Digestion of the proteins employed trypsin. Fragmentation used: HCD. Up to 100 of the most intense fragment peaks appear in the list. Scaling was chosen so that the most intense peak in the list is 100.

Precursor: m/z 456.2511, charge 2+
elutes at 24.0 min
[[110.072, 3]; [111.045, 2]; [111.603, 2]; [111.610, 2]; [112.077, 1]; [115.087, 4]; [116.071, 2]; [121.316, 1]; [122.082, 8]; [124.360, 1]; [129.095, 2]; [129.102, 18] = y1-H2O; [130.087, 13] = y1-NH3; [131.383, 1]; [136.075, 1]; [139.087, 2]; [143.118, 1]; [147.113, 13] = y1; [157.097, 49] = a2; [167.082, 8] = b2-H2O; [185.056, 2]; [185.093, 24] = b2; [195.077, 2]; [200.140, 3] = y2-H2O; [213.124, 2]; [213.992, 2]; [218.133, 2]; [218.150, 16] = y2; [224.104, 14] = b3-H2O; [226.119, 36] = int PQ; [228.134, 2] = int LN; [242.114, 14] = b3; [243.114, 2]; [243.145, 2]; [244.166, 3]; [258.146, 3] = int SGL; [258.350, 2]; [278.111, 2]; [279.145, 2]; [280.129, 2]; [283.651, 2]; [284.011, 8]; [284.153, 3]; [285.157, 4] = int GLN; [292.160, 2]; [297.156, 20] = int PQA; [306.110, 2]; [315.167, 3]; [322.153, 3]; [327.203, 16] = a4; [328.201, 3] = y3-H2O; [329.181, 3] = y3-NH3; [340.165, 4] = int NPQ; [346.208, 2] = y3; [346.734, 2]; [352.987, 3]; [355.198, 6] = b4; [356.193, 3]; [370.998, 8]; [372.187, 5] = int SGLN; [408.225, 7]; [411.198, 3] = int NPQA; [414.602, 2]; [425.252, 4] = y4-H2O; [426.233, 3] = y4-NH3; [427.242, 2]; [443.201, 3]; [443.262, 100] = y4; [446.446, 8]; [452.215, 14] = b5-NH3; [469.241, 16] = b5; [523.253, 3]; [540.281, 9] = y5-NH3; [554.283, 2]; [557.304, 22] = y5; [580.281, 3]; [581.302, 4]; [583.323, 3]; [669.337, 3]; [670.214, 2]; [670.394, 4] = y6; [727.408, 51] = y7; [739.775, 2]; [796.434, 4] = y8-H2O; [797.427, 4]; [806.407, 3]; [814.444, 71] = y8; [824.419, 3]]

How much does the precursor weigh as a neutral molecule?
The expression (m/z − 1.00728) × 2 evaluates to 910.488 Da.

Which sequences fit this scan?
PSGLNPQAK
Match confidence: 0.99

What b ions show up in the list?
b2, b3, b4 and b5.

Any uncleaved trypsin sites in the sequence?
The peptide contains none.

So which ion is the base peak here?
You are looking at y4 at m/z 443.262, which corresponds to the last 4 residues (PQAK), charge 1+.

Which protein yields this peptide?
Condensin complex subunit 3 (NCAPG, Q9BPX3), residues 808 to 816.